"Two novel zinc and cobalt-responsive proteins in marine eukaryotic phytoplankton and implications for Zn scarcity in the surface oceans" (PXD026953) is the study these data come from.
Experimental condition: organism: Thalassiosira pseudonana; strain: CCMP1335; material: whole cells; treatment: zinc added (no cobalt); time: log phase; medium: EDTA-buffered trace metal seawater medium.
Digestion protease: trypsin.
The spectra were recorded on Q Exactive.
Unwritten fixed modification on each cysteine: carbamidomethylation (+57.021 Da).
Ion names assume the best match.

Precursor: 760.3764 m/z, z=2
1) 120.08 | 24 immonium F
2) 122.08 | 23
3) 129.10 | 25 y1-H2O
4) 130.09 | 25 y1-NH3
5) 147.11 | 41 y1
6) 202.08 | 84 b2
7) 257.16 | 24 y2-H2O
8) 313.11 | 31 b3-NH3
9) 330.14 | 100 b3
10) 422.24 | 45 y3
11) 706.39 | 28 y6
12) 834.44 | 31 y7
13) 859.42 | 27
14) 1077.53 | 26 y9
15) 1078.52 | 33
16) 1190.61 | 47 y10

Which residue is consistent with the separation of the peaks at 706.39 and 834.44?
A residue mass of 128.06, that of glutamine (Q), matches the observed gap of 128.05.

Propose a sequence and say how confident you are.
#1 SNQLNEQANVFQK 99%

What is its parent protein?
Synaptobrevin (THAPSDRAFT_263742, B8C8V5, Thalassiosira pseudonana), residues 93 to 105.

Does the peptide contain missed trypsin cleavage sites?
Zero missed sites.